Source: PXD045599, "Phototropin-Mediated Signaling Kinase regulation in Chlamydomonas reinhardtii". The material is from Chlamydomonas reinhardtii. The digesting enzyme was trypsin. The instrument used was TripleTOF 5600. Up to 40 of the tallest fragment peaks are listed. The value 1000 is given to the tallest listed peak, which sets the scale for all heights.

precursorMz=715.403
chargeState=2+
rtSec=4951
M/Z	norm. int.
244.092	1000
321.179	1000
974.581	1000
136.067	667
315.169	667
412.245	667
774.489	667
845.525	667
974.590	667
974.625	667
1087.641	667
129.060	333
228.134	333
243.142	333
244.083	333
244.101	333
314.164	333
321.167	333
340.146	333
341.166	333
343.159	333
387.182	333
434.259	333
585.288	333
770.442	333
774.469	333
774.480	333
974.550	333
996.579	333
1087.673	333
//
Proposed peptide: AGDVLEAVQLISSK - 99%
Modifications: none; Elemental formula: C62H108N16O22; Intensity explained: 30%; Cleavages seen: 7 of 13; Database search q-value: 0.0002; Residues whose order the peaks leave open: A1-D3, V8-L10, S12-K14
Annotated peaks: y3 at 321.179; y4 at 434.259; y7 at 774.469; y9 at 974.550; y10 at 1087.641; b3 at 244.092; b4 at 343.159; b6 at 585.288